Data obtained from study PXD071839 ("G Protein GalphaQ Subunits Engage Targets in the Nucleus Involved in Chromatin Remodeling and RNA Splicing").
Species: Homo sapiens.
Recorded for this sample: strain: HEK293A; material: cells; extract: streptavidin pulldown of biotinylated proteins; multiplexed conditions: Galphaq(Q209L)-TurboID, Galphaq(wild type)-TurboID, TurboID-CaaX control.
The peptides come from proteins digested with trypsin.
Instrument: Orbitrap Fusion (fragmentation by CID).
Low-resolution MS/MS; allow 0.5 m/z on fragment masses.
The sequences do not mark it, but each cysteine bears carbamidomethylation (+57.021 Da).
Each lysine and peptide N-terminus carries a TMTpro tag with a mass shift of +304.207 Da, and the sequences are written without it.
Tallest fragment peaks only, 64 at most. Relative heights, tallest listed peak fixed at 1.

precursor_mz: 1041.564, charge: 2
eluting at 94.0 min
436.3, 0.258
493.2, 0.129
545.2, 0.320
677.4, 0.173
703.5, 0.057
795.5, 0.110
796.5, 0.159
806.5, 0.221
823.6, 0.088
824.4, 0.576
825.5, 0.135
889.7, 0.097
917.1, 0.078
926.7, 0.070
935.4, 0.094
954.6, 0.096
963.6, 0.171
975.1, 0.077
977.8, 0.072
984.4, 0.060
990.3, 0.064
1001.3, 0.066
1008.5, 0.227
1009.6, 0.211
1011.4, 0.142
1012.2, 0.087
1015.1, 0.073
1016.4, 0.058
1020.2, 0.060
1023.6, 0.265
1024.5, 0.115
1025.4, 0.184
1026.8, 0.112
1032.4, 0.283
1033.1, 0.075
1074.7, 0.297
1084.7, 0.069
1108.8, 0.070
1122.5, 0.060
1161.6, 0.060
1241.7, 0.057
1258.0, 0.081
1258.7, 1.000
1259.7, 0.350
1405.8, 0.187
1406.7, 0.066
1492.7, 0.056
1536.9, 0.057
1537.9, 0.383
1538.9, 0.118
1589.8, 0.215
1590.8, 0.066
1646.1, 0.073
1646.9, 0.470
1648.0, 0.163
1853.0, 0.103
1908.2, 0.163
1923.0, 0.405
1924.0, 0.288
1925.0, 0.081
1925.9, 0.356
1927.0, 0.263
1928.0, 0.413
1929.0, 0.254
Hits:
1) MGPSFPSPKPGSER [very high]
Elemental formula: C80[13C]14H150N20[15N]4O26S | Calculated mass: 2081.1225 Da | Intensity explained: 57% | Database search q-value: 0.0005 | Protein match: Nectin-2 (NECTIN2, Q92692) | Species: Homo sapiens | Order not fixed by the main ion series: P8-K9, P10-E13
Annotated peaks: {"545.2": "y(5)", "1074.7": "y(7)", "1161.6": "y(8)", "1258.7": "y(9)", "1405.8": "y(10)", "703.5": "y(10)(2+)", "1492.7": "y(11)", "1589.8": "y(12)", "795.5": "y(12)(2+)", "1646.9": "y(13)", "436.3": "b(1)", "493.2": "b(2)", "677.4": "b(4)", "824.4": "b(5)", "1008.5": "b(7)", "1537.9": "b(9)", "1908.2": "b(13)", "954.6": "b(13)(2+)", "1241.7": "y(9)-NH3", "806.5": "b(5)-H2O", "796.5": "a(5)", "1032.4": "precursor-H2O(2+)", "825.5": "b(5) isotope", "1259.7": "y(9) isotope", "1406.7": "y(10) isotope", "1538.9": "b(9) isotope", "1590.8": "y(12) isotope", "1648.0": "y(13) isotope"}